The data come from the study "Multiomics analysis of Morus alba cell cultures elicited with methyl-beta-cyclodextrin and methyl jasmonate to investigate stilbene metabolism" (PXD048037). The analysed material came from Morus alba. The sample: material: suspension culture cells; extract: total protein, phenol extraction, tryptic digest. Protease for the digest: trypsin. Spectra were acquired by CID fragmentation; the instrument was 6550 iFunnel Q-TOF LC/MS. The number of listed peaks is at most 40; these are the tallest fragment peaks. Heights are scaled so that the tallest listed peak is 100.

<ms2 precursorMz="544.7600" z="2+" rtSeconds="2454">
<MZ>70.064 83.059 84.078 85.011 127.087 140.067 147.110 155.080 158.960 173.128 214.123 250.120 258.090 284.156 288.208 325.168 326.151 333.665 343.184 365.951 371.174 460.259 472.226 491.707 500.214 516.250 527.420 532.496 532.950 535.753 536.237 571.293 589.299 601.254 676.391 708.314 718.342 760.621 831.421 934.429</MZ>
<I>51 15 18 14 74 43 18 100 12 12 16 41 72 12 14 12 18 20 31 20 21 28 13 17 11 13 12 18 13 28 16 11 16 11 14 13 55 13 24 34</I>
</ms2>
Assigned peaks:
ion	m/z
y1+ +K	147.110
y2+ +C	250.120
y4+ +PI	460.259
y5+ +E	589.299
y6+ +E	718.342
y7+ +L	831.421
y8+ +C	934.429
y9++ +P	516.250
b2+ +GP	155.080
b3+ +C	258.090
b4+ +L	371.174
b5+ +E	500.214
y5-H2O+	571.293
a2+	127.087
precursor-H2O++	535.753
precursor-NH3++	536.237
immonium P	70.064
Peptide candidates:
- GPCLEEPICK	confident
Mods: none
Calculated mass: 1087.5042 Da
Explained intensity: 62%
Bond coverage: 8 of 9
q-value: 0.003
Protein match: PLAT domain-containing protein (L484_003952, W9RJ27)